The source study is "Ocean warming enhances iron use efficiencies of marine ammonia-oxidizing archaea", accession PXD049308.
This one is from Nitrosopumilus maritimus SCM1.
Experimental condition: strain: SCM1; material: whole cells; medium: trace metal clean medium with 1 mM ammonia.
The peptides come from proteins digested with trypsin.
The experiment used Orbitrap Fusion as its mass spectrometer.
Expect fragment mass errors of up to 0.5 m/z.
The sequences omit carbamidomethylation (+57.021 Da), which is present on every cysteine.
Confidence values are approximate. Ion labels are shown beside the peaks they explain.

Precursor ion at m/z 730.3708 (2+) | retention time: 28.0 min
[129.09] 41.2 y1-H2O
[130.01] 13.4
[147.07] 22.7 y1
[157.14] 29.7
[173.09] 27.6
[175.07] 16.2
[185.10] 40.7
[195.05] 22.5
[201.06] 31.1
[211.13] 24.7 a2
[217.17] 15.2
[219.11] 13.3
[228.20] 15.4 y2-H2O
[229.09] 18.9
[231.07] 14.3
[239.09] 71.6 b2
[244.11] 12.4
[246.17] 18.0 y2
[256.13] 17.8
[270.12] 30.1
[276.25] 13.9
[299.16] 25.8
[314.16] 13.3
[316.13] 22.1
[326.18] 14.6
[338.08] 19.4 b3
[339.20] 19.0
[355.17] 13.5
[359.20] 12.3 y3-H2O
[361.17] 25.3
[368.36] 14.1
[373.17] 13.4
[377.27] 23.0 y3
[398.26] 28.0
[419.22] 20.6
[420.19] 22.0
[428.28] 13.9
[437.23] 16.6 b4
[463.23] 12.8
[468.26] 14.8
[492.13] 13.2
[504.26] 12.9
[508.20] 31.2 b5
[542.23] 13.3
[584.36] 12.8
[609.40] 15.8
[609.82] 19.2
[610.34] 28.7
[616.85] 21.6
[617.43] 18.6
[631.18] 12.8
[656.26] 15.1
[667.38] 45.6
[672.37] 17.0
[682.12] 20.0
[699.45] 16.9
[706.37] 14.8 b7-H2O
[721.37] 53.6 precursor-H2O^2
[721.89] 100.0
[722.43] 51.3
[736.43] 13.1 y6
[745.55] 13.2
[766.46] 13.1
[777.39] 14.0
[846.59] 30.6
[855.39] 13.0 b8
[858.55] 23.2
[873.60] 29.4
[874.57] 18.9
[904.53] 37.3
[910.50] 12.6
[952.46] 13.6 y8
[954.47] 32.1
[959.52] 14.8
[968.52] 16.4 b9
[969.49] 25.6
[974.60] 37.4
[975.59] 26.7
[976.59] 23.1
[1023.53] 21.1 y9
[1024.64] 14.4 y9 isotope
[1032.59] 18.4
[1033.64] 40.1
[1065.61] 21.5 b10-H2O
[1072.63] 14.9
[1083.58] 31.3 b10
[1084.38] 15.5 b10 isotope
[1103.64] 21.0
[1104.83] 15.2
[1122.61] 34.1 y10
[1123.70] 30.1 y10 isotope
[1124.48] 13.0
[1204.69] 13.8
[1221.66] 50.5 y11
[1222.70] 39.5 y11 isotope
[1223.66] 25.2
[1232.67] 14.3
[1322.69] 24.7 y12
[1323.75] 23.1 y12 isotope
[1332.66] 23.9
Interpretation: HTVVASEMIDMVK
Certainty: 0.99
Modifications: none
Calculated mass: 1458.7211 Da
Matched intensity: 32%
Cleavages seen: 11 of 12
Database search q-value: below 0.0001
Measured neutral mass: 1458.727 Da